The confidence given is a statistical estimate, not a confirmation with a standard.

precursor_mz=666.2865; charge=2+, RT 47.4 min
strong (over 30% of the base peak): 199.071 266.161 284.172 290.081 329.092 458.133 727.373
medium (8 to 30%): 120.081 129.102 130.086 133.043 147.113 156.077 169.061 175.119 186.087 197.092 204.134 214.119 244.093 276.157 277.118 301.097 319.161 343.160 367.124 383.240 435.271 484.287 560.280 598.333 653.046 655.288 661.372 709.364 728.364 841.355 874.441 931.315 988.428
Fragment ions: F immonium 120.081; y(1)-H2O 129.102; y(1)-NH3 130.086; C(cam) immonium 133.043; y(1) 147.113; b(2) 169.061; EN internal 244.093; y(2)-H2O 266.161; EF internal 277.118; y(2) 284.172; C(+57.02)E internal 290.081; a(3) 301.097; b(3) 329.092; y(3) 383.240; b(4) 458.133; y(4) 484.287; y(5) 598.333; y(6)-H2O 709.364; y(6) 727.373; y(7) 874.441
Best hit: (-17.03)-QGC(+57.02)EFENTVHK
Confidence: 99%
Alternative assignments: -
Formula: C56H82N16O20S | Explained intensity: 64% | Species: Homo sapiens | Order not shown by the fragments: Q1-G2
Likely co-fragmented peptide: VNEFGESYEEK, charge 2, m/z 665.79; its peaks: b(2) 214.119; y(2) 276.157; b(3) 343.160; y(5) 655.288; y(7) 841.355; y(8) 988.428

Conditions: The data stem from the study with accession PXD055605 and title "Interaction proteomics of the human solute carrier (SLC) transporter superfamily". Sample organism: Homo sapiens. Conditions of this sample: strain: HEK 293 Jump In T-REx; material: cells; genotype: overexpression of strep-HA-tagged SLC15A3; treatment: doxycycline induction; dose: 1 µg/mL doxycycline; time: 24 h induction; medium: high-glucose DMEM with 10% FBS; extract: StrepTactin affinity purification. Proteins were cut into peptides with trypsin. Instrument = Q Exactive; fragmentation = HCD.